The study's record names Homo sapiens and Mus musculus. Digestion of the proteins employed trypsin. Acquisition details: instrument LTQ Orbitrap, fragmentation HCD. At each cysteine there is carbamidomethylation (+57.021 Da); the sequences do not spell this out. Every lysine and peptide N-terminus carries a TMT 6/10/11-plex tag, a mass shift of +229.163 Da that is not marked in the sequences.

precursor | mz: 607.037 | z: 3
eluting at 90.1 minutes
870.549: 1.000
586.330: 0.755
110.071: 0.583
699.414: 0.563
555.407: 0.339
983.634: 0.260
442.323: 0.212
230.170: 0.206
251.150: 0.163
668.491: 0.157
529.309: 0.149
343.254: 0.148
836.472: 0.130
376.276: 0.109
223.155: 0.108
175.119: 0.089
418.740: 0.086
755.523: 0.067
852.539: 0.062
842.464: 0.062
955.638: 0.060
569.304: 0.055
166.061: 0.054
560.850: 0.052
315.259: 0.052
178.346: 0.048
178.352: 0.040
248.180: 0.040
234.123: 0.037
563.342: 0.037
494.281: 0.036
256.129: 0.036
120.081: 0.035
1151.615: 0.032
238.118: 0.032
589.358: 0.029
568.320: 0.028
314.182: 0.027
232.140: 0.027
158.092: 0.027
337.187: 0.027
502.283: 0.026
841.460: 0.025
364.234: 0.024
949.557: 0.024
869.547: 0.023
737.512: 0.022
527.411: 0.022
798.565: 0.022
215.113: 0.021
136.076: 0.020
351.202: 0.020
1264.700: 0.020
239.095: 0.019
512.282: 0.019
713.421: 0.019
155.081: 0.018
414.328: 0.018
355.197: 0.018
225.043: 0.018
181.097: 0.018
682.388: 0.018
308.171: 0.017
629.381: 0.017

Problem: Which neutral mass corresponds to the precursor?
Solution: 1818.089 Da. Working: subtract the proton mass 1.00728 from the m/z, then multiply by 3.

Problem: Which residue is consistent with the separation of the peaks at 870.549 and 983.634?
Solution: A gap of 113.085 fits leucine or isoleucine (L/I), residue mass 113.084.

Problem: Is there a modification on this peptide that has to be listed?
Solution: No, none.

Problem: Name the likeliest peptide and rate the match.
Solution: IVLLSDIHLGPTVGR (99%)

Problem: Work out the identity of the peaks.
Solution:
* 870.55 = b6
* 586.33 = y6
* 110.07 = Imm-H
* 699.41 = y7
* 555.41 = b3
* 983.63 = b7
* 442.32 = b2
* 230.17 = cleaved tag
* 251.15 = IH internal
* 668.49 = b4
* 529.31 = y5
* 343.25 = b1
* 836.47 = y8
* 223.16 = IH-CO internal
* 175.12 = y1
* 418.74 = y8²⁺
* 755.52 = b5
* 852.54 = b6-H2O
* 955.64 = a7
* 569.30 = y6-NH3
* 560.85 = b8²⁺
* 315.26 = a1
* 256.13 = GPT internal
* 1151.62 = y11
* 238.12 = GPT-H2O internal
* 568.32 = y6-H2O
* 314.18 = y3-NH3
* 232.14 = y2
* 158.09 = y1-NH3
* 364.23 = IHL internal
* 949.56 = y9
* 737.51 = b5-H2O
* 527.41 = a3
* 215.11 = y2-NH3
* 1264.70 = y12
* 512.28 = y5-NH3
* 155.08 = GP internal
* 414.33 = a2
* 355.20 = GPTV internal
* 682.39 = y7-NH3
* 308.17 = HLG internal

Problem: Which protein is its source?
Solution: Transmembrane protein with metallophosphoesterase domain (TMPPE, Q6ZT21, Homo sapiens), residues 209 to 223; the same sequence is also encoded elsewhere (other genes: 1).

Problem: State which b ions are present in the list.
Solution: b1, b2, b3, b4, b5, b6, b7 and b8.

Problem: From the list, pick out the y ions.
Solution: y1, y2, y5, y6, y7, y8, y9, y11 and y12.